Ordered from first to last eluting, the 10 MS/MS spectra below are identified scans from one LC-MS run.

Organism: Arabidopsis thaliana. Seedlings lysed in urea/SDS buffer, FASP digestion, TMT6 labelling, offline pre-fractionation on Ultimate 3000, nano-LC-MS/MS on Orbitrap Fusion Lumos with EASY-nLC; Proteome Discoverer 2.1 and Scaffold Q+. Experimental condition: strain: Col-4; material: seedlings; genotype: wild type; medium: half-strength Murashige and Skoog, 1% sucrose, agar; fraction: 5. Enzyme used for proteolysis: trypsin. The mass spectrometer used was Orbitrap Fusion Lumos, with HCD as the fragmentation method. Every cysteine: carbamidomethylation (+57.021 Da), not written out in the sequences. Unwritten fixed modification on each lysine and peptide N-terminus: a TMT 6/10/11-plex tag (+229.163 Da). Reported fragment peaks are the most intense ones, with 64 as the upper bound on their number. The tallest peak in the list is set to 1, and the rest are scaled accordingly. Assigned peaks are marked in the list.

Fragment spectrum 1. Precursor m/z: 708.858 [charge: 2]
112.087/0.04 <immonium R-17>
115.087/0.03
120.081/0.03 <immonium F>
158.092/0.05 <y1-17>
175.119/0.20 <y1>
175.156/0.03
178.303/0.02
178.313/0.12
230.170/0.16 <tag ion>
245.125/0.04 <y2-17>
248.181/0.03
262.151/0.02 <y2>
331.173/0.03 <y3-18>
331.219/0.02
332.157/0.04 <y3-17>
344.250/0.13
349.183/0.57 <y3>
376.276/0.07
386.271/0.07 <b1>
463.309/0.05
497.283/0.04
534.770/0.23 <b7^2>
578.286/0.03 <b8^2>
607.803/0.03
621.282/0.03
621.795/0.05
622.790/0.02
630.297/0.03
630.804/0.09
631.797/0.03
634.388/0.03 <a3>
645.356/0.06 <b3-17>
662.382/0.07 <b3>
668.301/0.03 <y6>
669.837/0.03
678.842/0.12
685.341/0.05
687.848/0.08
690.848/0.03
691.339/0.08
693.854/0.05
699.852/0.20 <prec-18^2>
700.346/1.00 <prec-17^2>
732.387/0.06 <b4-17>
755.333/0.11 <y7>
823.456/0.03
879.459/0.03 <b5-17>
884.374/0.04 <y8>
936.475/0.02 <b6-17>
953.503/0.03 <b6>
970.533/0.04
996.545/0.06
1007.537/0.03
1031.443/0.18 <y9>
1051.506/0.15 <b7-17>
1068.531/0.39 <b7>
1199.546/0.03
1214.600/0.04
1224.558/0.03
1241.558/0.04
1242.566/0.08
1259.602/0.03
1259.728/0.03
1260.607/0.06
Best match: RFESFGDSSR
Match confidence: near certain, 99%
Cleavages seen: 8 of 9

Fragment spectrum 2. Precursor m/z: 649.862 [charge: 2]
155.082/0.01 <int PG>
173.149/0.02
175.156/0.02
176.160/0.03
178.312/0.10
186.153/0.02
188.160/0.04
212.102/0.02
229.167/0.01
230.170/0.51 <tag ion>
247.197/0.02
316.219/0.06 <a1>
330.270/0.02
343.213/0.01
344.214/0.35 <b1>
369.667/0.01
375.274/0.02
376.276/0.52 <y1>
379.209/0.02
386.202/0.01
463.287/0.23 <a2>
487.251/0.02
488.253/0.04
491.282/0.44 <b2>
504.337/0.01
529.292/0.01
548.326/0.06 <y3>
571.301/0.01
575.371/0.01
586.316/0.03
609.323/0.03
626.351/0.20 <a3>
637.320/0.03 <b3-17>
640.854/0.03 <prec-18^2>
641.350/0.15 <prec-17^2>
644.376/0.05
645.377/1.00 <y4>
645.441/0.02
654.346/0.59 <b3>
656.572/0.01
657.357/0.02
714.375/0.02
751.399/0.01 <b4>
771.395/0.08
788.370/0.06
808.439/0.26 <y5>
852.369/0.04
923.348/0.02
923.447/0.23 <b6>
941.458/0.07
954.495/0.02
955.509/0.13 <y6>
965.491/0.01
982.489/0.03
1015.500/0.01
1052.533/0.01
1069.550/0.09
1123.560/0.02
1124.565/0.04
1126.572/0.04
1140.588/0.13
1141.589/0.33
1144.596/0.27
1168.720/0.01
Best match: NFYPGDK
Match confidence: near certain, 99%
Cleavages seen: 5 of 6
Likely co-fragmented peptide: GGQGGAGGPGGLGGPM(ox)DFGR [z=3] - y3 379.209, b4 529.292, b5 586.316, b6 657.357, b7 714.375, b8 771.395, y8 852.369, b11 982.489

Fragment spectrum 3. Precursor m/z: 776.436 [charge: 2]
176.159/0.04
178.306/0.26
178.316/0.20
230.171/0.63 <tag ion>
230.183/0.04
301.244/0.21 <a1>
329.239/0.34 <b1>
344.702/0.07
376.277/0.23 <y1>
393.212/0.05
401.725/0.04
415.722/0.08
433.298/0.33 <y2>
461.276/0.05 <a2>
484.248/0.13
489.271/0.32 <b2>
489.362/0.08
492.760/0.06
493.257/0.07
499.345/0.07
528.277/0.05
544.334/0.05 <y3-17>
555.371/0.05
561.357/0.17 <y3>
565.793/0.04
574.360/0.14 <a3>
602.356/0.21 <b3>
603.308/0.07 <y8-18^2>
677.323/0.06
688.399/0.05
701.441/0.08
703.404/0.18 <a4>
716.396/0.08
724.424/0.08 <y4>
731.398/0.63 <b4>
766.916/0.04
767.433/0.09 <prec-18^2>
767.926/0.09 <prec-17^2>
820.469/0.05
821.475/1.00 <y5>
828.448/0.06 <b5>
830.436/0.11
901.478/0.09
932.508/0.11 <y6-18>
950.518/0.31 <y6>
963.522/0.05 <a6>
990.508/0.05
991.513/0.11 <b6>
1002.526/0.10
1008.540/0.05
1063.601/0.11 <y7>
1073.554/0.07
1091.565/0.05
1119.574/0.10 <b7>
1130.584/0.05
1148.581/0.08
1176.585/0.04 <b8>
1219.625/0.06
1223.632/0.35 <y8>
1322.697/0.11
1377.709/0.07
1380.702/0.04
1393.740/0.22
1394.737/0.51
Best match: VCIEPYQGK
Match confidence: near certain, 99%
Cleavages seen: 8 of 8

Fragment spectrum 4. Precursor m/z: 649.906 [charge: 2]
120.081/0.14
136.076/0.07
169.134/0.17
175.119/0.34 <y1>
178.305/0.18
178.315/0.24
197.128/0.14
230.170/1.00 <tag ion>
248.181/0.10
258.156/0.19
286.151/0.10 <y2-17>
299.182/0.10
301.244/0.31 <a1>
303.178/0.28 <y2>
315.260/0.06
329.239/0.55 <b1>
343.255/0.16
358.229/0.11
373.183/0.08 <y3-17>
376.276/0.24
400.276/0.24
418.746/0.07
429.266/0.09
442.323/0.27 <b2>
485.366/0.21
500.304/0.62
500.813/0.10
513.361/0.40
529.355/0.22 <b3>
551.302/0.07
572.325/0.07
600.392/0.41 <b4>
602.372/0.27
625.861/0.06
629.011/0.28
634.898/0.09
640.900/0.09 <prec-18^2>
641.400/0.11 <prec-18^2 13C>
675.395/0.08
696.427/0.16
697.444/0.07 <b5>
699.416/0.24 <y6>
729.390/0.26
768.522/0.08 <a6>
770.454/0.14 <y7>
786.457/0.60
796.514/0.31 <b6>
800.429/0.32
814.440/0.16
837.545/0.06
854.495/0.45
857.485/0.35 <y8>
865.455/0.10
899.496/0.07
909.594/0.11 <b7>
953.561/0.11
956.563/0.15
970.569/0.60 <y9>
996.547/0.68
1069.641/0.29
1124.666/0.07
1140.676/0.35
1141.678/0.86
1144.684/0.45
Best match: VLSAPVLSQR
Match confidence: near certain, 99%
Cleavages seen: 9 of 9

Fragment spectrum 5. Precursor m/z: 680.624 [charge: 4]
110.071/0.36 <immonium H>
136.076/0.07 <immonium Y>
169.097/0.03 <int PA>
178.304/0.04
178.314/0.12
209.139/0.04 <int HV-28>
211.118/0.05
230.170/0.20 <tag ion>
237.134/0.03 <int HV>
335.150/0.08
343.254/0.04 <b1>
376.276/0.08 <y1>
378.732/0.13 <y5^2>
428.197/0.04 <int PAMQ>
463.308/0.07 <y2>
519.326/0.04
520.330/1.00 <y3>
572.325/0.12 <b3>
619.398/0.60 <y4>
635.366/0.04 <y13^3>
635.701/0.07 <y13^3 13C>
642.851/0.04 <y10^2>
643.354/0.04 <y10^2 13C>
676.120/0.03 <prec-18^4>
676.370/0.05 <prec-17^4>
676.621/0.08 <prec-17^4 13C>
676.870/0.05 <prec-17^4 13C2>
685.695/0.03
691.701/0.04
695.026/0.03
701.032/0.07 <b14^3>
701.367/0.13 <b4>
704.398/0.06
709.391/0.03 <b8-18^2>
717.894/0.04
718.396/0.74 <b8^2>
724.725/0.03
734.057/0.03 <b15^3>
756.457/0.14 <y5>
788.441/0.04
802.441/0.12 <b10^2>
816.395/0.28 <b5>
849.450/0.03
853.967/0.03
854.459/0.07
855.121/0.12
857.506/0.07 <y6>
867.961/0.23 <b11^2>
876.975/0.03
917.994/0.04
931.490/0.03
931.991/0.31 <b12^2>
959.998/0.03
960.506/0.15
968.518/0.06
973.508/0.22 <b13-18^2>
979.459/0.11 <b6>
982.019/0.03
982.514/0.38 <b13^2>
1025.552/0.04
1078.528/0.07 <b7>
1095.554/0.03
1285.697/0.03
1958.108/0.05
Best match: LNDEDYVKPAMQTHVGSK
Match confidence: near certain, 99%
Cleavages seen: 15 of 17

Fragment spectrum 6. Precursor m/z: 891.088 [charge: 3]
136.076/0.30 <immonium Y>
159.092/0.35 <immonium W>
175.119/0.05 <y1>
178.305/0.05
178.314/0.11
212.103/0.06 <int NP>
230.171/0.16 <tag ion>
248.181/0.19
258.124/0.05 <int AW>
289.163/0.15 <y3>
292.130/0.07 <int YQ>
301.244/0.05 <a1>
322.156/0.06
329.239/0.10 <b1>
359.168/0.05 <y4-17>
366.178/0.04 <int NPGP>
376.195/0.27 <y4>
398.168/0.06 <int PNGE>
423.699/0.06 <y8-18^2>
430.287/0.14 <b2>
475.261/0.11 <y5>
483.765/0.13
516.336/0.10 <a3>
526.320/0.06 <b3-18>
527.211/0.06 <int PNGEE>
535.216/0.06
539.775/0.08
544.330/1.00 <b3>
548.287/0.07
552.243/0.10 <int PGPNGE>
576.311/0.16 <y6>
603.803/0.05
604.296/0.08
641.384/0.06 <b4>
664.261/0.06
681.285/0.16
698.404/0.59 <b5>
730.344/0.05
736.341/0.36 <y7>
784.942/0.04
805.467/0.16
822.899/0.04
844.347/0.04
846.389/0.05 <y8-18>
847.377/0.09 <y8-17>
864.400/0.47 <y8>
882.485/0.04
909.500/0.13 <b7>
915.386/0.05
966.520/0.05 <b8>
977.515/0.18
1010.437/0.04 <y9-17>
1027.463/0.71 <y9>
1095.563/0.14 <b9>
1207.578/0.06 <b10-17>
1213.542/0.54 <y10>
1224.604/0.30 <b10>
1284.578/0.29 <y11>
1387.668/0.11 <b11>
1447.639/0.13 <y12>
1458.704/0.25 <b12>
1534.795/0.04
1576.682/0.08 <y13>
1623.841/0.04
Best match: VTNPGPNGEEYAWYQCTVSGGR
Match confidence: near certain, 99%
Cleavages seen: 19 of 21

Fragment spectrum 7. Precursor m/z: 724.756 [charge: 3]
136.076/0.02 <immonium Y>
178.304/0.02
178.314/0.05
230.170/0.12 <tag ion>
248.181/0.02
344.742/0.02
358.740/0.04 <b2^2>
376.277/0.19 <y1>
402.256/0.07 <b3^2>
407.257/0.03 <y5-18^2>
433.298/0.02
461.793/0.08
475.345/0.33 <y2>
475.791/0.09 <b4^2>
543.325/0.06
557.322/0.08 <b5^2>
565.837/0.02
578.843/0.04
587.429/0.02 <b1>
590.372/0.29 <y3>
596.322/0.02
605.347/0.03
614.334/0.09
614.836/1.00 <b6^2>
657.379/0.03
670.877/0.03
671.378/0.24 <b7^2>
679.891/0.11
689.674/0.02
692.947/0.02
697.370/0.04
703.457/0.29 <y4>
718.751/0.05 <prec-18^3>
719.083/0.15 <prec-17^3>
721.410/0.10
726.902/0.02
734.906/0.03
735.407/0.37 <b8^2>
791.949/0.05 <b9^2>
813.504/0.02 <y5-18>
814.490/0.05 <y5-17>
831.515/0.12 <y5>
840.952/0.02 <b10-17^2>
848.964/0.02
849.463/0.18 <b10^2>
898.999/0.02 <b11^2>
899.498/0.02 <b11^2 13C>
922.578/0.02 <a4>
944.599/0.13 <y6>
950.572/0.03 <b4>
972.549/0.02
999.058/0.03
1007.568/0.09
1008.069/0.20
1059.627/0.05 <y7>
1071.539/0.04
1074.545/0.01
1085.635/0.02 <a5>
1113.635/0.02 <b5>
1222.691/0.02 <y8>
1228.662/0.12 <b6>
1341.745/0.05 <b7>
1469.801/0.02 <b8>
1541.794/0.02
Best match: KESFYDLQLDVK
Match confidence: near certain, 99%
Cleavages seen: 11 of 11

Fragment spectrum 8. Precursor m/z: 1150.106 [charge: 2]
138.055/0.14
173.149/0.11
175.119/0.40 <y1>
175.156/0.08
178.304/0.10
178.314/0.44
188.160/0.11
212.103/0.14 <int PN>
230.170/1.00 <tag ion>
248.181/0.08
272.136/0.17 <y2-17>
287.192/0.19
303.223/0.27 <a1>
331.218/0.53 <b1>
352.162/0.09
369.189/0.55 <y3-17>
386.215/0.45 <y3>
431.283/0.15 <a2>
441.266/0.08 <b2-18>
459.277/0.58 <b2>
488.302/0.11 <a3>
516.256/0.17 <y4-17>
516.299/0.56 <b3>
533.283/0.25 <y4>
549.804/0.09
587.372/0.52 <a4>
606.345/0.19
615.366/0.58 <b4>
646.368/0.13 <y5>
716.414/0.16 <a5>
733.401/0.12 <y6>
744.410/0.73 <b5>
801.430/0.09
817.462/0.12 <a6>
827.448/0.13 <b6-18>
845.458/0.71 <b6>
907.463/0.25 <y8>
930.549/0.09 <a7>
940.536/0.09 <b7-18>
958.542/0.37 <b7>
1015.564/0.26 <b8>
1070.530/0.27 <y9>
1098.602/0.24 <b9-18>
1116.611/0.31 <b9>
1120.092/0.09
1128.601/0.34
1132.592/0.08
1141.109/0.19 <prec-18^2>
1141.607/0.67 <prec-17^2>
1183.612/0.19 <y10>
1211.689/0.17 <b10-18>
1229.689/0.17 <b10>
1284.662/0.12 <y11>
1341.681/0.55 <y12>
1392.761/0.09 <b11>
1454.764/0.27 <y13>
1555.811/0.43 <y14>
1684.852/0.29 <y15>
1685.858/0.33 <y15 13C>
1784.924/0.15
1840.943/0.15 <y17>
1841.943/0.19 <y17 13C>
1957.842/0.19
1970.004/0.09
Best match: TQGVETLGTIYSSSLFPNR
Match confidence: very likely, 90%
Cleavages seen: 16 of 18

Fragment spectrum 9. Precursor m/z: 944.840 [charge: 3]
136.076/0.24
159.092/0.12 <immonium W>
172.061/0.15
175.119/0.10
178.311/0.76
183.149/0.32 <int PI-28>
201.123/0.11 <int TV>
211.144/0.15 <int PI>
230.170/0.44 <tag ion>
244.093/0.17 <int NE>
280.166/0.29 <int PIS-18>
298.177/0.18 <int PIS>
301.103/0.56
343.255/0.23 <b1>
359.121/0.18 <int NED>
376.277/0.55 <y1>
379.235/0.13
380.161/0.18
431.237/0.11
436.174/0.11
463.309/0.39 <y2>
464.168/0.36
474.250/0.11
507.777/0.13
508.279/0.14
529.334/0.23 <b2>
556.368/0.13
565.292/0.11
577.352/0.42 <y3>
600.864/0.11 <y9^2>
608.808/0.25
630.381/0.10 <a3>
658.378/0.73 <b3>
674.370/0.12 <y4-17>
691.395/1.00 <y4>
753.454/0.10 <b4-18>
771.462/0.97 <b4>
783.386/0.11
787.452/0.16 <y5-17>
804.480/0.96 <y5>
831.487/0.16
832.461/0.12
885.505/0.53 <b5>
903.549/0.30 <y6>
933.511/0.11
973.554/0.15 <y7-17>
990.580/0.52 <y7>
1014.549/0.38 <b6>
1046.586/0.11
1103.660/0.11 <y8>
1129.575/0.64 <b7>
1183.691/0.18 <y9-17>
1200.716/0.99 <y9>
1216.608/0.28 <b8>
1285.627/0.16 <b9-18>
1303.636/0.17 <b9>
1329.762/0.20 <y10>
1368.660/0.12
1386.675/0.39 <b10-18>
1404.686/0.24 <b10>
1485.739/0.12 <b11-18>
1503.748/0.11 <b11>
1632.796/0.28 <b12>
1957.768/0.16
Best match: LWEINEDSSTVEPISVLNNSK
Match confidence: near certain, 99%
Cleavages seen: 20 of 20

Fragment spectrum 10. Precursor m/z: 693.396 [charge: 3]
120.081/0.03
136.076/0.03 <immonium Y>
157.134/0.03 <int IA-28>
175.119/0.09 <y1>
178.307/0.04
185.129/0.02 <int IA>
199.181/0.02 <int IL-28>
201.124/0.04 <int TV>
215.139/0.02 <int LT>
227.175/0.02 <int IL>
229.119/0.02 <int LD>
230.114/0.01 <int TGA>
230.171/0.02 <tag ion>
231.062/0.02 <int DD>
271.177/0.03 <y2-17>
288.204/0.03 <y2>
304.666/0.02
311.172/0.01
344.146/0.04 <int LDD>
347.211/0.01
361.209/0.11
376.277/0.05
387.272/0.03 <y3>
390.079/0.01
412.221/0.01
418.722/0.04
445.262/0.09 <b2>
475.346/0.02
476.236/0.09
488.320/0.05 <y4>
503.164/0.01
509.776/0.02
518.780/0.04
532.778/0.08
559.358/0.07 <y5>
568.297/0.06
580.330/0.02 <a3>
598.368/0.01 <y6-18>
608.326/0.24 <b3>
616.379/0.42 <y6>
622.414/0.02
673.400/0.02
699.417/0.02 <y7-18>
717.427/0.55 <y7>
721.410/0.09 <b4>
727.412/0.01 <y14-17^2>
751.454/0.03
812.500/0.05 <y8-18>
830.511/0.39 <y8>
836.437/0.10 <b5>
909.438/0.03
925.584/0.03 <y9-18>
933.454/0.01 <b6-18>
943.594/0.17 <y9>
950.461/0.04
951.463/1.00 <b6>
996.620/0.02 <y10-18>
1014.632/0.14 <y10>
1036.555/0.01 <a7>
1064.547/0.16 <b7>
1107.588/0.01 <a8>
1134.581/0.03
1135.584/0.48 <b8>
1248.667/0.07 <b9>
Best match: SQYLDDIAILTGATVIR
Match confidence: near certain, 99%
Cleavages seen: 15 of 16